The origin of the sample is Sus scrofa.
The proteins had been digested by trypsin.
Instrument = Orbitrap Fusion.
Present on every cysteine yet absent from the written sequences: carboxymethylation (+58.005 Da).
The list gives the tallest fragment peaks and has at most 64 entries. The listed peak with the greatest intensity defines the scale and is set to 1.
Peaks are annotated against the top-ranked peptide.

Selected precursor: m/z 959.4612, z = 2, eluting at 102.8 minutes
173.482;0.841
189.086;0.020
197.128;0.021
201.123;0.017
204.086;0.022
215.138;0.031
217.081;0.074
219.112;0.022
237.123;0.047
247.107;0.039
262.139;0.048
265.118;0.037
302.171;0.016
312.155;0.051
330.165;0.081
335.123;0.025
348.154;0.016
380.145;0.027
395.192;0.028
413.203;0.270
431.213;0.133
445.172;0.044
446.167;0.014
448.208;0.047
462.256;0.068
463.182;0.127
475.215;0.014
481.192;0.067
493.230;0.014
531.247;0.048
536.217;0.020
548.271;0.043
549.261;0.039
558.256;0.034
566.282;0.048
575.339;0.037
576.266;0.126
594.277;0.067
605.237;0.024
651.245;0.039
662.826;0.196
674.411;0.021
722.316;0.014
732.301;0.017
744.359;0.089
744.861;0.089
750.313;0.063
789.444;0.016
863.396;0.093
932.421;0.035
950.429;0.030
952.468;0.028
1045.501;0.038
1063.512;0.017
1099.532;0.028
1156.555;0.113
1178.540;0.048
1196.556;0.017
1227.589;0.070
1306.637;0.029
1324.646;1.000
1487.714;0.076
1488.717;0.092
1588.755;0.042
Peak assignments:
189.09 a2
197.13 int(IT-H2O)
201.12 int(IS)
215.14 int(IT)
217.08 b2
237.12 int(TY-CO)
247.11 int(TY-H2O)
262.14 y2
265.12 int(TY)
302.17 a3
312.16 b3-H2O
330.17 b3
413.20 b4-H2O
431.21 b4
462.26 y4
493.23 int(DITY)
536.22 int(PAGFM(+31.99))
566.28 a5
575.34 y5
576.27 b5-H2O
594.28 b5
651.25 int(PAGFM(+31.99)D)
662.83 y12++
674.41 y6
744.36 y13++
744.86 y13++ iso1
952.47 y8
1099.53 y9
1156.56 y10
1227.59 y11
1306.64 y12-H2O
1324.65 y12
1487.71 y13
1488.72 y13 iso1
1588.76 y14
First choice: TDITYPAGFM(+31.99)DVISIDK
Match confidence: 90%
Chemical formula: C85H132N18O30S | Error: +0.1 ppm | Share of listed intensity explained: 63% | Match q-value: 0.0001 | Measured neutral mass: 1916.908 Da | Order not shown by the fragments: T1-D2, M10-D11, S14-I15, D16-K17